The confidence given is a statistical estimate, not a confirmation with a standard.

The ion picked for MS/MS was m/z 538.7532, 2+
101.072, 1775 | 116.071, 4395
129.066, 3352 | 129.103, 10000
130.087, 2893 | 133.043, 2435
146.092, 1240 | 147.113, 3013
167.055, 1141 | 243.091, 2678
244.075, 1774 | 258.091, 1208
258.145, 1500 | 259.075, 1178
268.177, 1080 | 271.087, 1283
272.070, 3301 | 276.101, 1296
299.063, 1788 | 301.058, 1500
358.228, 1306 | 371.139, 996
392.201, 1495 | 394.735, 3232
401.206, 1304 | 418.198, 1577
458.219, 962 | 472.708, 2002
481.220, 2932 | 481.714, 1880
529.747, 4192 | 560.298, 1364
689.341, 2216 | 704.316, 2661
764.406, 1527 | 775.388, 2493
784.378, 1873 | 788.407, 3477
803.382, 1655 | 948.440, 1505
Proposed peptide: QC(+57.02)VERKC(+57.02)P
Match confidence: very strong, 99%
Chemical formula: C42H73N15O14S2; Monoisotopic mass: 1075.4903 Da; Precursor mass error: +1.5 ppm; Cleavages seen: 6 of 7; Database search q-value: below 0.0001; Stretches of unproven order: R5-K6
Identified fragments: 116.071 y1, 529.747 prec-H2O 2+, 788.407 y6, 272.070 b2-NH3, 481.220 b7 2+, 133.043 immonium C(cam), 689.341 y5, 472.708 b7-NH3 2+, 784.378 b6-NH3, 101.072 a1, 948.440 y7, 392.201 b6-H2O 2+, 560.298 y4, 401.206 b6 2+, 276.101 y2, 271.087 b2-H2O, 258.091 y2-H2O, 371.139 b3-NH3

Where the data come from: The sample analysed here came from Mus musculus. Enzyme: trypsin. Fragmentation method: HCD.